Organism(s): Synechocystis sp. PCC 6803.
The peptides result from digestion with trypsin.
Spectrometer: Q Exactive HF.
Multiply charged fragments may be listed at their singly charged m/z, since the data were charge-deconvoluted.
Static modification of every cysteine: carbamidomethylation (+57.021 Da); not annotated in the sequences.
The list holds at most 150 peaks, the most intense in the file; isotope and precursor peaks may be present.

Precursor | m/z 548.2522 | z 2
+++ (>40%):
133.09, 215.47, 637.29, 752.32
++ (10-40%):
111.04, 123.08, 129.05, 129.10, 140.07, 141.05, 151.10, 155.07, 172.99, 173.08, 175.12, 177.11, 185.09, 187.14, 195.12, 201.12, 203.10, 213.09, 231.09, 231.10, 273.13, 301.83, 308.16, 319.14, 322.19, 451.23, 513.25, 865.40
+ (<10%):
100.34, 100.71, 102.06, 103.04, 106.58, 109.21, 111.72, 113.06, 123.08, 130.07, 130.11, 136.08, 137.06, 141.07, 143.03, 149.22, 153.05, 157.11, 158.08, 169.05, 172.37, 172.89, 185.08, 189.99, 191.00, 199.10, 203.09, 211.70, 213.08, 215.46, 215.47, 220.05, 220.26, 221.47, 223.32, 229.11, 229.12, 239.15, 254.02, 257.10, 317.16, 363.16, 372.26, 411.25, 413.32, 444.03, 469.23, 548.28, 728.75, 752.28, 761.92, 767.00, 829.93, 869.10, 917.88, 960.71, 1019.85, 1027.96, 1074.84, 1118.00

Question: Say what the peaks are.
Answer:
m/z 175.12: y1 +R
m/z 322.19: y2 +F
m/z 451.23: y3 +E
m/z 637.29: y5 +GE
m/z 752.32: y6 +D
m/z 865.40: y7 +I
m/z 231.10: b2 +ET
m/z 157.11: y1-H2O
m/z 213.09: b2-H2O
m/z 102.06: a1
m/z 203.10: a2

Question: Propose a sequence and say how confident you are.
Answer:
1. ETIDGEEFR | 99%